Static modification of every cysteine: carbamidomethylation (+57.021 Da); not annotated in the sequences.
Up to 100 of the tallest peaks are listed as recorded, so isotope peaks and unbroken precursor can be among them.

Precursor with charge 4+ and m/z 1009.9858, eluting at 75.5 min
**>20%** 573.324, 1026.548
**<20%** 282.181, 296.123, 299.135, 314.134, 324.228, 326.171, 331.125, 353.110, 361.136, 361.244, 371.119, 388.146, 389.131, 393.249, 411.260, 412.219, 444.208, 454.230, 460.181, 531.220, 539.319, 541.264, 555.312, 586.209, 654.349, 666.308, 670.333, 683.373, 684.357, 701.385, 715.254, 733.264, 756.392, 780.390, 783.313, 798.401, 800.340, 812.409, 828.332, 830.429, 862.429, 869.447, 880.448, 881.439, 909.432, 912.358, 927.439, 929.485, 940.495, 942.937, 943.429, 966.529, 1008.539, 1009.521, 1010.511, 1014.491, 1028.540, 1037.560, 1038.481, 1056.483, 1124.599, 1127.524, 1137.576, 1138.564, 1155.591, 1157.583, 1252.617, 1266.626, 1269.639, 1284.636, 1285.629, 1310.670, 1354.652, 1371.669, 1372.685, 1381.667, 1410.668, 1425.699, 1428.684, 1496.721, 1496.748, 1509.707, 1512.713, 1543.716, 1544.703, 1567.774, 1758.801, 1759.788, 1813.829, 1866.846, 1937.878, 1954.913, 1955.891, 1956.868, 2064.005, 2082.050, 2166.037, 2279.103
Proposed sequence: DSGEPSNLESKPIASWDAAPILSQDGSEEPVEQPDTIK 99%
Mods: none
Formula: C173H270N44O67
Calculated monoisotopic mass: 4035.9073 Da
Share of listed intensity explained: 76%
Bonds covered: 21 of 37
Protein match: Elongator complex protein 1 (SMACR_06237, A0A8S8ZUJ7)
Residues: 54-91
Species: Sordaria macrospora
Order not fixed by the main ion series: D1-E4, P5-L8, E9-I13, W16-D17, P20-I21, S23-Q24, P34-D35, T36-K38
Fragment matches:
- 361.24: y3 +TIK
- 573.32: y5 +PD
- 701.39: y6 +Q
- 830.43: y7 +E
- 929.49: y8 +V
- 1026.55: y9 +P
- 1155.59: y10 +E
- 1284.64: y11 +E
- 1371.67: y12 +S
- 1428.68: y13 +G
- 1543.72: y14 +D
- 1758.80: y16 +SQ
- 2082.05: y19 +PIL
- 389.13: b4
- 800.34: b8
- 1354.65: b13
- 1425.70: b14 +A
- 1512.71: b15 +S
- 1813.83: b17 +WD
- 942.94: b18++ +A
- 1955.89: b19 +A
- 2166.04: b21 +PI
- 2279.10: b22 +L
- 555.31: y5-H2O
- 683.37: y6-H2O
- 684.36: y6-NH3
- 812.41: y7-H2O
- 1137.58: y10-H2O
- 1138.56: y10-NH3
- 1266.63: y11-H2O
- 1410.67: y13-H2O
- 927.44: y17-H2O++
- 2064.01: y19-H2O
- 371.12: b4-H2O
- 783.31: b8-NH3
- 912.36: b9-NH3
- 1866.85: b18-H2O
- 1937.88: b19-H2O
- 361.14: a4
- 282.18: int PIA
- 296.12: int EPS-H2O
- 299.14: int PSN
- 314.13: int EPS
- 324.23: int PIL
- 326.17: int EPV
- 331.13: int SQD
- 388.15: int SQDG
- 411.26: int PILS
- 412.22: int PSNL
- 444.21: int SNLE
- 454.23: int PVEQ
- 460.18: int ASWD
- 539.32: int PILSQ
- 541.26: int PSNLE
- 654.35: int PILSQD
- 666.31: int PVEQPD
- 1285.63: y11 13C

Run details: The sample was sourced from Sordaria macrospora. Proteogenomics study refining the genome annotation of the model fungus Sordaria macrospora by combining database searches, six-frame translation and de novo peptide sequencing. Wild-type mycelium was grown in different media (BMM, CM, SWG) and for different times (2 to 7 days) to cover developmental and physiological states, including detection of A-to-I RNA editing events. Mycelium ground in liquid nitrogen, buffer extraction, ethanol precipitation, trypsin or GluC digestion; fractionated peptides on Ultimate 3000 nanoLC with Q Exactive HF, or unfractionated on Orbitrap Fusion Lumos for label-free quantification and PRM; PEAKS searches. Enzymatic digestion was performed using trypsin.